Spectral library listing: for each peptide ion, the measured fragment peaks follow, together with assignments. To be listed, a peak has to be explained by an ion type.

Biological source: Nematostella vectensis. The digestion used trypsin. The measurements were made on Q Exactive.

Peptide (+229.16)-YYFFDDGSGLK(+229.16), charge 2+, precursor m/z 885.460
1394.642: 0.04 = b_10
1377.682: 0.12 = y_10
1366.644: 0.04 = a_10
1281.556: 0.07 = b_9
1224.539: 0.04 = b_8
1214.620: 0.13 = y_9
1137.500: 0.03 = b_7
1080.483: 0.25 = b_6
1067.552: 0.13 = y_8
965.456: 0.20 = b_5
920.485: 0.11 = y_7
850.430: 0.07 = b_4
822.434: 0.04 = a_4
805.458: 0.21 = y_6
703.362: 0.17 = b_3
690.432: 0.42 = y_5
675.367: 0.08 = a_3
672.420: 0.02 = y_5-H2O
633.410: 0.06 = y_4
556.294: 0.28 = b_2
546.379: 0.10 = y_3
528.300: 0.09 = a_2
489.358: 0.07 = y_2
393.232: 0.45 = b_1
376.274: 0.33 = y_1
365.237: 0.20 = a_1
230.169: 1.00 = intact tag
136.075: 0.04 = immonium Y
120.081: 0.05 = immonium F
Probability correct: 99%

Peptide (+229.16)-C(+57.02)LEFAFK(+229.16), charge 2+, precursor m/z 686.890
997.497: 0.13 = b_6
983.572: 0.17 = y_6
969.506: 0.05 = a_6
870.489: 0.15 = y_5
852.478: 0.04 = y_5-H2O
850.430: 0.28 = b_5
822.437: 0.04 = a_5
779.394: 0.27 = b_4
751.398: 0.07 = a_4
741.447: 0.25 = y_4
632.326: 0.39 = b_3
604.331: 0.07 = a_3
594.380: 0.22 = y_3
523.343: 0.26 = y_2
503.284: 0.13 = b_2
475.288: 0.09 = a_2
390.200: 0.44 = b_1
376.275: 0.38 = y_1
362.205: 0.20 = a_1
243.134: 0.02 = internal LE
230.170: 1.00 = intact tag
120.081: 0.10 = immonium F
102.055: 0.03 = immonium E
Probability correct: 99%

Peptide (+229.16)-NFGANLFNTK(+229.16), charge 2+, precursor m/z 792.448
1240.682: 0.12 = y_9
1208.615: 0.03 = b_9
1107.574: 0.11 = b_8
1093.616: 0.12 = y_8
1090.542: 0.03 = b_8-NH3
1036.597: 0.04 = y_7
993.531: 0.12 = b_7
965.553: 0.11 = y_6
851.514: 0.08 = y_5
846.462: 0.21 = b_6
818.470: 0.06 = a_6
783.933: 0.35 = prec-NH3^2
783.442: 0.07 = prec-H2O^2
738.430: 0.22 = y_4
733.379: 0.31 = b_5
705.382: 0.04 = a_5
619.338: 0.13 = b_4
591.367: 0.18 = y_3
574.336: 0.04 = y_3-NH3
548.299: 0.13 = b_3
491.279: 0.13 = b_2
477.321: 0.16 = y_2
463.283: 0.12 = a_2
459.311: 0.03 = y_2-H2O
376.274: 0.27 = y_1
344.211: 0.33 = b_1
316.216: 0.10 = a_1
230.169: 1.00 = intact tag
120.080: 0.08 = immonium F
Probability correct: 99%

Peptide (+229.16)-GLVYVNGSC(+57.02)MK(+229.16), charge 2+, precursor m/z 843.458
1399.719: 0.05 = y_10
1310.638: 0.05 = b_10
1286.639: 0.19 = y_9
1187.571: 0.44 = y_8
1179.600: 0.08 = b_9
1170.545: 0.03 = y_8-NH3
1151.607: 0.03 = a_9
1024.509: 0.34 = y_7
1019.569: 0.07 = b_8
991.575: 0.04 = a_8
932.537: 0.07 = b_7
925.441: 0.55 = y_6
908.415: 0.07 = y_6-NH3
875.516: 0.18 = b_6
847.520: 0.03 = a_6
834.451: 0.08 = prec-H2O^2
811.398: 0.34 = y_5
761.473: 0.30 = b_5
754.376: 0.12 = y_4
733.479: 0.08 = a_5
667.345: 0.17 = y_3
662.405: 0.67 = b_4
634.410: 0.13 = a_4
499.343: 0.86 = b_3
471.348: 0.24 = a_3
400.275: 0.80 = b_2
376.275: 0.50 = y_1
372.280: 0.36 = a_2
287.191: 0.35 = b_1
259.196: 0.07 = a_1
230.169: 1.00 = intact tag
136.075: 0.04 = immonium Y
Probability correct: 99%

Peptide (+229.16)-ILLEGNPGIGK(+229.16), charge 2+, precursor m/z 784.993
1226.727: 0.13 = y_10
1136.682: 0.04 = b_9
1113.645: 0.10 = y_9
1023.601: 0.05 = b_8
1000.559: 0.10 = y_8
982.546: 0.02 = y_8-H2O
871.517: 0.15 = y_7
869.527: 0.24 = b_6
841.530: 0.08 = a_6
814.497: 0.04 = y_6
755.484: 0.09 = b_5
700.454: 0.52 = y_5
698.463: 0.17 = b_4
670.470: 0.03 = a_4
603.401: 0.05 = y_4
569.421: 0.20 = b_3
546.380: 0.06 = y_3
541.426: 0.02 = a_3
456.337: 0.30 = b_2
433.296: 0.24 = y_2
428.342: 0.03 = a_2
376.275: 0.27 = y_1
343.253: 0.37 = b_1
315.258: 0.20 = a_1
230.170: 1.00 = intact tag
Probability correct: 99%